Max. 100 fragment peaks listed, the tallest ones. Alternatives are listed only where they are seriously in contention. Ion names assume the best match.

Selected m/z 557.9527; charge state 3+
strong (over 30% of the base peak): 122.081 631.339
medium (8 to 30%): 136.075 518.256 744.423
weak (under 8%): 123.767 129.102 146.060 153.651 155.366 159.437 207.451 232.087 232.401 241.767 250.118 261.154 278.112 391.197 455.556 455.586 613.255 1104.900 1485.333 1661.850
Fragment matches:
* 631.339 = y5
* 744.423 = y6
* 518.256 = y4
* 136.075 = imm Y
* 261.154 = y2
* 250.118 = a2
* 129.102 = y1-H2O
* 391.197 = b3
* 278.112 = b2
Sequence: NYITYAMALLQENK
Certainty: 90%
Elemental formula: C75H118N18O23S | Monoisotopic mass: 1670.8338 Da | Precursor mass error: +1.5 ppm | Cleavages seen: 6 of 13 | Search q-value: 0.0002 | Measured neutral mass: 1670.836 Da

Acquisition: In terms of species, the sample is from Arabidopsis thaliana. Conditions of this sample: strain: Col-0; extract: anti-YFP co-immunoprecipitate. The protease here was trypsin. The spectra were recorded on Q Exactive. Multiply charged fragments may be listed at their singly charged m/z, since the data were charge-deconvoluted.